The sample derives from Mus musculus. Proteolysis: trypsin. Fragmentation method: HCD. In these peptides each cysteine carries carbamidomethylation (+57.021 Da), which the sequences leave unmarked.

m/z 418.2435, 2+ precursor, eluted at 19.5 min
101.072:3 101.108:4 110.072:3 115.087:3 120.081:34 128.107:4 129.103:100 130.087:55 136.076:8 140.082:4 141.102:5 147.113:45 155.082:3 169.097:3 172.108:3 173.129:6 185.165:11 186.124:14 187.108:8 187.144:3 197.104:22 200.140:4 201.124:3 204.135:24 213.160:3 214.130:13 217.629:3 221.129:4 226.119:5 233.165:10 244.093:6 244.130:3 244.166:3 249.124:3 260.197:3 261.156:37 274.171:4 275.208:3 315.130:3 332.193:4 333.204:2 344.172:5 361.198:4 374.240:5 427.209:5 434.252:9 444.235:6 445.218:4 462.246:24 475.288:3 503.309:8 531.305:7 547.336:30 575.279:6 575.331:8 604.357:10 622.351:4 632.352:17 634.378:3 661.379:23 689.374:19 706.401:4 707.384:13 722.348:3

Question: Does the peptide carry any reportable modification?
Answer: None to report.

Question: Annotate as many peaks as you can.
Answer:
  129.103 y1-H2O
  130.087 y1-NH3
  147.113 y1
  261.156 y3
  120.081 immonium F
  547.336 a5
  462.246 b4
  204.135 y2
  661.379 a7
  197.104 b2-NH3
  689.374 b7
  632.352 b6
  186.124 y2-H2O
  214.130 b2
  604.357 a6
  434.252 a4
  187.108 y2-NH3
  575.331 b5
  444.235 b4-H2O
  344.172 b3-NH3
  374.240 y4
  101.108 immonium K
  445.218 b4-NH3
  622.351 y6
  221.129 int(FT-CO)
  361.198 b3
  249.124 int(FT)
  475.288 y5
  244.130 y3-NH3
  333.204 a3

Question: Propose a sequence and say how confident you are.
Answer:
- GRFTIGGK (confidence 0.99)